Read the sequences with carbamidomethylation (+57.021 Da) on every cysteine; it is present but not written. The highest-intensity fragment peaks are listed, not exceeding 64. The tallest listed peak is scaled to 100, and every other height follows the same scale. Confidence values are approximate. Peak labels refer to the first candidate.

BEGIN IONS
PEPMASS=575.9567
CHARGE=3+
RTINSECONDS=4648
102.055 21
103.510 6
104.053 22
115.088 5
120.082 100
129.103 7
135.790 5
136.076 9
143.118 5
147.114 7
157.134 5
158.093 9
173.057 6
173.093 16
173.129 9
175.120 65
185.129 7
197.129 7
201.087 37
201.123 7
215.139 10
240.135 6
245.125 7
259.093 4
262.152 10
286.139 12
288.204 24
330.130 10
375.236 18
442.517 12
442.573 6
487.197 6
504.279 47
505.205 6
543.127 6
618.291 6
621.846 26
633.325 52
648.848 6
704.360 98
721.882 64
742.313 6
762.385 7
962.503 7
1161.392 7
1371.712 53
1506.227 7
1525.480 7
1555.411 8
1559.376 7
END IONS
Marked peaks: 102.055 -> imm(E), 104.053 -> imm(M), 120.082 -> imm(F), 157.134 -> int IA-CO, 158.093 -> y1-NH3, 173.093 -> int AE-CO, 173.129 -> int SI-CO, 175.120 -> y1, 185.129 -> int IA, 197.129 -> int TL-H2O, 201.087 -> int AE, 201.123 -> int SI, 215.139 -> int TL, 245.125 -> y2-NH3, 259.093 -> int EE, 262.152 -> y2, 330.130 -> int AEE, 375.236 -> y3, 487.197 -> b5-H2O, 504.279 -> y4, 505.205 -> b5, 618.291 -> b6, 633.325 -> y5, 704.360 -> y6
Suggested sequence: TGMNTLFGSIAEELSR
Conf.: almost certain, 99%
Modified residues: none; Chemical formula: C73H120N20O26S; Monoisotopic mass: 1724.8403 Da; Error: +4.6 ppm; Matched intensity: 65%; Protein: Magnesium-importing ATPase (mgtA, A0A0B7GW35)

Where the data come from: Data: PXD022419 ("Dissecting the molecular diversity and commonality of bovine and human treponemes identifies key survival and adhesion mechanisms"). The sample: material: cell pellet. The protease here was trypsin. For these measurements the instrument was Q Exactive.